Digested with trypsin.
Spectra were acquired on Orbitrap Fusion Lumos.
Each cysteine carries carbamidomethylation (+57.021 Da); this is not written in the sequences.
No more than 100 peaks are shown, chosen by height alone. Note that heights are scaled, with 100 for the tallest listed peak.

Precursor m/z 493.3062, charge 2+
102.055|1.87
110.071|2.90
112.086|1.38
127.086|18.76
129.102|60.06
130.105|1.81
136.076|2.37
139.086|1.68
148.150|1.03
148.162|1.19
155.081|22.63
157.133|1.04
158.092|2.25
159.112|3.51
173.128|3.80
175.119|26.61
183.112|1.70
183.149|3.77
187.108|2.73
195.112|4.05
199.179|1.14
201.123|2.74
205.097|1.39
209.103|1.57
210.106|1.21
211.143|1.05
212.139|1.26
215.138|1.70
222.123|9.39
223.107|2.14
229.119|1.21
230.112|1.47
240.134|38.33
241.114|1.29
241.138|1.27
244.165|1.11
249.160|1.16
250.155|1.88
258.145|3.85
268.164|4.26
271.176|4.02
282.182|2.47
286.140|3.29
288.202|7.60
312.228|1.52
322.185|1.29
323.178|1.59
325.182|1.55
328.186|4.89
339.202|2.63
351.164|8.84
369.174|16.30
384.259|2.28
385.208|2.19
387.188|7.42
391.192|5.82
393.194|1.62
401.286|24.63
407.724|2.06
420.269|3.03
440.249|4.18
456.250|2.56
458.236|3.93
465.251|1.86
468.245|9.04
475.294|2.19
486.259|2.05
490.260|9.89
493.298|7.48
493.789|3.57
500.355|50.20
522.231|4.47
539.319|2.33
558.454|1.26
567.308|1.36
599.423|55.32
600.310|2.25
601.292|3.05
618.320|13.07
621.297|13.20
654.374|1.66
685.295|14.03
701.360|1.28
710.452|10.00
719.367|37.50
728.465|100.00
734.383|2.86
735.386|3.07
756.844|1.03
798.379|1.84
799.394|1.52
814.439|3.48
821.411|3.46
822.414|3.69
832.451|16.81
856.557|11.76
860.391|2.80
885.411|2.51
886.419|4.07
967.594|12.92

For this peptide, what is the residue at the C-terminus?
Arginine [R].

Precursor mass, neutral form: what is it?
From (m/z − 1.00728) × 2 we get 984.598 Da.

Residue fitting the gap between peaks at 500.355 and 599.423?
The difference is 99.068, which corresponds to valine (V), residue mass 99.068.

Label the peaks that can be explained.
y1 175.119
y2 288.202
y3 401.286
y4 500.355
y5 599.423
y6 728.465
y7 856.557
b2 258.145
b3 387.188
b4 486.259
y1-NH3 158.092
y2-NH3 271.176
y3-NH3 384.259
y6-H2O 710.452
y7-NH3 2+ 420.269
b2-H2O 240.134
b2-NH3 241.114
b3-H2O 369.174
b4-H2O 468.245
b5-H2O 567.308
a1 102.055
int EV-CO 201.123
int EV 229.119
int VVL 312.228
int EVV 328.186
imm R-NH3 112.086
b2-H2O M+1 241.138

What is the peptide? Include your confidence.
* EKEVVLLR	99%

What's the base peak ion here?
The signal at m/z 728.465 is annotated y6: the last 6 residues (EVVLLR), charge 1+.

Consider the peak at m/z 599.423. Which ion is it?
The peak at m/z 599.423 comes from y5, that is, the last 5 residues (VVLLR), charge 1+.

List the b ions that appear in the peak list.
b2, b3 and b4.

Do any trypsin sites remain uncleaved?
Missed after K2; count 1.